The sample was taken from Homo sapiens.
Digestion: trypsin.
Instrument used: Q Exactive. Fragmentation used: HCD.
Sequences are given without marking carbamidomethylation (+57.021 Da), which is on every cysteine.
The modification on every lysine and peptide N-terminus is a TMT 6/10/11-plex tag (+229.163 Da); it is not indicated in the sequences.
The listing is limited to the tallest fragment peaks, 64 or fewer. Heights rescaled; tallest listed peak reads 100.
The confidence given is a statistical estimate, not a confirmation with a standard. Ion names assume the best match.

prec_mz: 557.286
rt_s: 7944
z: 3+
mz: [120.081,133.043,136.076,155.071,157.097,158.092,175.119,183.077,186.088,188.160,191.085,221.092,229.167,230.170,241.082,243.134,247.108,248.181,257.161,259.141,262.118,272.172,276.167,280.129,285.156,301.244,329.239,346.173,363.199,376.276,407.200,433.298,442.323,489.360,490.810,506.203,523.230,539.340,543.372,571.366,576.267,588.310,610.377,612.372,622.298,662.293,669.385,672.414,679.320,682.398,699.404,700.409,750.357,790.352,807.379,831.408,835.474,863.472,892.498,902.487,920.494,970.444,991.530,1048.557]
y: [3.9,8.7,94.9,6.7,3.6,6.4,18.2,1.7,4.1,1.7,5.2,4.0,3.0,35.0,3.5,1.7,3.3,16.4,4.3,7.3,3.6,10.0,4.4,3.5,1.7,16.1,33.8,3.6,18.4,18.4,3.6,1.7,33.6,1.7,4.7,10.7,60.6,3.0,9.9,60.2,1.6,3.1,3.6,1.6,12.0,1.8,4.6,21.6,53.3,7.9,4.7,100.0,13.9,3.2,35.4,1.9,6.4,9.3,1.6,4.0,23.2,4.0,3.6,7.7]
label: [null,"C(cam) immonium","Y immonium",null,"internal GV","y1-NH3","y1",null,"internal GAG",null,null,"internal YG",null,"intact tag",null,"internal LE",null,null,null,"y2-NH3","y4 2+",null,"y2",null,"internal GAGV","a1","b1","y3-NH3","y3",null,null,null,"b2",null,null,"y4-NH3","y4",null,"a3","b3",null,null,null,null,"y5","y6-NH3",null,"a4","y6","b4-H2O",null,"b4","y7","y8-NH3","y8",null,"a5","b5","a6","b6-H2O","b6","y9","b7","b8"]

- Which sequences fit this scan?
  VLEEYGAGVCSTR
Probability: 0.99
Runners-up: nothing close

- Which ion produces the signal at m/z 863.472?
  m/z: 863.472 | Ion: b5 | Description: the first 5 residues (VLEEY), charge 1+

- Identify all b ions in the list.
  b1, b2, b3, b4, b5, b6, b7 and b8.